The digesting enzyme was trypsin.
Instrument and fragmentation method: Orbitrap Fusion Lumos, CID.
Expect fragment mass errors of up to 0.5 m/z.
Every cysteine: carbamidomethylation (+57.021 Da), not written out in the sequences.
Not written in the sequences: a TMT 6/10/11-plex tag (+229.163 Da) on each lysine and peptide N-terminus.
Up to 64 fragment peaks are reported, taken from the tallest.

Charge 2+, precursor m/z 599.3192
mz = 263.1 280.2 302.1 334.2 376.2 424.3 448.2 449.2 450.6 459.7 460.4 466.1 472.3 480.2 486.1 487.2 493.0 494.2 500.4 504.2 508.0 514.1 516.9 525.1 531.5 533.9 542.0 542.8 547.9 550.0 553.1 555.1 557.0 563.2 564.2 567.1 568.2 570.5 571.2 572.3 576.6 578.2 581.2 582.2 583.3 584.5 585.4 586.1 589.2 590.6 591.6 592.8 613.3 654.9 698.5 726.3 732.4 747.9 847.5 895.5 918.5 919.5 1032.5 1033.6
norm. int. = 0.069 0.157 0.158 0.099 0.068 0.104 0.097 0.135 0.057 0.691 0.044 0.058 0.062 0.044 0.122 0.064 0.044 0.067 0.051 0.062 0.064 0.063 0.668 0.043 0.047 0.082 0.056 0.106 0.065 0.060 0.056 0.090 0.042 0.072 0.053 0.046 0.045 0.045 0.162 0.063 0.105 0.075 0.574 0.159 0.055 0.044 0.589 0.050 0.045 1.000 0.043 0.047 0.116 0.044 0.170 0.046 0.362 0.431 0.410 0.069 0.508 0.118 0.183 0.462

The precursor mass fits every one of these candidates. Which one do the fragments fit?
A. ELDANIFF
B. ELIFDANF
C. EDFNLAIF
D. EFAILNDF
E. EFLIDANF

B, i.e. ELIFDANF.

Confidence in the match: confident
What each peak is: [(280.2, "y2 +NF"), (466.1, "y4 +DA"), (613.3, "y5 +F"), (726.3, "y6 +I"), (472.3, "b2 +EL"), (585.4, "b3 +I"), (732.4, "b4 +F"), (847.5, "b5 +D"), (918.5, "b6 +A"), (1032.5, "b7 +N"), (263.1, "y2-NH3"), (334.2, "y3-NH3"), (448.2, "y4-H2O"), (449.2, "y4-NH3"), (590.6, "precursor-H2O 2+"), (919.5, "b6 isotope")]